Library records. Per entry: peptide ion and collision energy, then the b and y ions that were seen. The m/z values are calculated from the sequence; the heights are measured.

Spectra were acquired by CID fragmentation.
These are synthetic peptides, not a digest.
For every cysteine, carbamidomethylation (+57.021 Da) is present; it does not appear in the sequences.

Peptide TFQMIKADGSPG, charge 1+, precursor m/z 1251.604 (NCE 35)
(1176.572,40) b11
(1079.519,999) b10
(1003.488,30) y10
(992.487,110) b9
(935.466,519) b8
(875.429,50) y9
(820.439,230) b7
(749.401,20) b6
(744.389,40) y8
(631.305,100) y7
(621.307,210) b5
(508.222,120) b4
(377.182,40) b3

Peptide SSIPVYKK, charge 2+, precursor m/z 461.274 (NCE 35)
(775.435,10) b7
(747.476,60) y6
(647.340,10) b6
(634.392,999) y5
(537.340,20) y4
(438.271,30) y3
(417.758,20) y7++
(374.242,110) y6++
(317.700,70) y5++
(288.155,20) b3
(275.208,10) y2
(175.071,30) b2
(147.113,20) y1

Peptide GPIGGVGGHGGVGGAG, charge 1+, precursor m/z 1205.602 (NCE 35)
(1148.581,60) y15
(1130.570,779) b15
(1059.533,260) b14
(1051.528,130) y14
(1002.512,350) b13
(945.490,999) b12
(938.444,829) y13
(881.422,150) y12
(846.422,200) b11
(824.401,70) y11
(789.400,220) b10
(732.379,500) b9
(725.333,320) y10
(668.311,90) y9
(611.290,180) y8
(474.231,30) y7

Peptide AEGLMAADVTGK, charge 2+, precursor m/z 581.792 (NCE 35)
(1016.472,20) b11
(962.498,450) y10
(959.450,60) b10
(905.476,50) y9
(858.403,70) b9
(792.392,999) y8
(759.334,40) b8
(661.352,739) y7
(644.307,80) b7
(590.314,320) y6
(573.270,360) b6
(546.274,60) y11++
(519.277,170) y5
(502.233,220) b5
(481.752,70) y10++
(453.242,10) y9++
(404.250,70) y4
(396.700,20) y8++
(371.193,190) b4
(305.182,80) y3
(258.108,200) b3
(204.134,40) y2
(201.087,140) b2

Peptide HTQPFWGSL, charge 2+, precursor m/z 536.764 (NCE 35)
(941.426,310) b8
(854.394,330) b7
(834.414,60) y7
(797.373,999) b6
(706.356,170) y6
(611.294,649) b5
(609.303,40) y5
(471.217,969) b8++
(464.225,30) b4
(462.235,989) y4
(427.701,80) b7++
(399.190,20) b6++
(367.172,200) b3
(276.155,340) y3
(239.114,130) b2
(219.134,170) y2

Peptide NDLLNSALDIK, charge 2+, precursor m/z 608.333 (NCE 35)
(1101.615,10) y10
(1069.552,130) b10
(986.588,110) y9
(956.468,310) b9
(873.504,999) y8
(841.441,40) b8
(760.420,689) y7
(728.357,40) b7
(657.320,20) b6
(646.377,240) y6
(570.288,70) b5
(559.345,160) y5
(551.311,270) y10++
(493.798,40) y9++
(488.308,90) y4
(456.245,140) b4
(437.256,20) y8++
(380.714,20) y7++
(375.224,150) y3
(343.161,300) b3
(323.692,20) y6++
(280.176,20) y5++
(260.197,160) y2
(230.077,80) b2

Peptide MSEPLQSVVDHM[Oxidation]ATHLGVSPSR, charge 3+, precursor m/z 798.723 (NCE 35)
(1308.648,33) y12
(1132.060,279) y21++
(1110.525,33) b21++
(1088.544,147) y20++
(1067.009,16) b20++
(1024.553,999) y10
(975.497,98) y18++
(971.487,16) b9
(953.516,49) y9
(925.432,49) b17++
(918.955,180) y17++
(896.921,164) b16++
(872.418,33) b8
(854.925,524) y16++
(852.469,82) y8
(840.379,82) b15++
(811.409,98) y15++
(773.350,49) b7
(771.850,246) b14++
(761.875,197) y14++
(721.326,33) b13++
(715.410,459) y7
(712.341,131) y13++
(686.318,82) b6
(654.828,98) y12++
(602.326,213) y6
(586.298,49) y11++
(558.259,33) b5
(545.304,49) y5
(512.780,16) y10++
(477.262,16) y9++
(446.236,66) y4
(426.738,16) y8++
(359.204,33) y3
(348.122,16) b3

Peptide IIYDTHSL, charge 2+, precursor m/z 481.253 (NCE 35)
(848.415,20) y7
(830.404,10) b7
(735.331,999) y6
(572.267,60) y5
(505.266,20) b4
(457.241,30) y4
(424.711,10) y7++
(415.706,20) b7++
(390.239,30) b3
(368.169,10) y6++
(227.175,280) b2

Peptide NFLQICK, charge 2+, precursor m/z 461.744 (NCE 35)
(808.439,20) y6
(776.376,70) b6
(661.370,999) y5
(616.345,40) b5
(548.286,340) y4
(503.261,40) b4
(420.228,140) y3
(404.723,90) y6++
(375.203,210) b3
(331.189,10) y5++
(307.143,80) y2
(262.119,350) b2
(147.113,30) y1

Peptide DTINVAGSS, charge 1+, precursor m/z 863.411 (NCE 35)
(758.368,999) b8
(671.336,350) b7
(647.336,40) y7
(614.314,539) b6
(543.277,579) b5
(534.252,130) y6
(444.209,30) b4
(420.209,80) y5